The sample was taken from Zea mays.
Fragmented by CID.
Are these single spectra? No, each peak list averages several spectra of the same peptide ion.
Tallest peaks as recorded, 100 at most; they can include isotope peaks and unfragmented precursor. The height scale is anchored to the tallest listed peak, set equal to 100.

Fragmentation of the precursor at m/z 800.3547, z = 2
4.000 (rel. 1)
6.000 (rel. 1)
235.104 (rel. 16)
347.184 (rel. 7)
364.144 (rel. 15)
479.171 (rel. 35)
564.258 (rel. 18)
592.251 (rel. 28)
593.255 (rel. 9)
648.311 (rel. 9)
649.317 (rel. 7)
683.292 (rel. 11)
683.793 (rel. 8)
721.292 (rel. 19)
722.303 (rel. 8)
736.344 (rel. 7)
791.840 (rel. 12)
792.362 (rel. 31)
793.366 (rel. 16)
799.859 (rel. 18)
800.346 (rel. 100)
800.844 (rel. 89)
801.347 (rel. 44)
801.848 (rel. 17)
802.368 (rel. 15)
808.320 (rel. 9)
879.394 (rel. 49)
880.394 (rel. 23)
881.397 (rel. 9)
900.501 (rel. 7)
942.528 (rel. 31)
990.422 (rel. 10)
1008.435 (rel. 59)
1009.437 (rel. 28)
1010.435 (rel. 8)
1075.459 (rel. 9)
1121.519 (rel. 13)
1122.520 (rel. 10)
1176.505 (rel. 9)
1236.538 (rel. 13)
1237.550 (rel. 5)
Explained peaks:
347.184  y3 +EAK
648.311  y6 +SDV
792.362  y8 +GS
879.394  y9 +S
1008.435  y10 +E
1121.519  y11 +I
1236.538  y12 +D
683.292  y13^2 +E
235.104  b2 +YA
364.144  b3 +E
479.171  b4 +D
592.251  b5 +I
721.292  b6 +E
808.320  b7 +S
990.422  y10-H2O
564.258  a5
791.840  parent-NH3^2
800.346  parent^2
593.255  b5 isotope
649.317  y6 isotope
683.793  y13^2 isotope
722.303  b6 isotope
793.366  y8 isotope
800.844  parent^2 isotope
801.347  parent^2 2nd isotope
801.848  parent^2 3rd isotope
880.394  y9 isotope
881.397  y9 2nd isotope
1009.437  y10 isotope
1010.435  y10 2nd isotope
1122.520  y11 isotope
1237.550  y12 isotope
Match: YAEDIESGSSDVEAK
Match confidence: 0.99
Could also be: -
Matched intensity: 88%
Backbone bonds with an ion: 8 of 14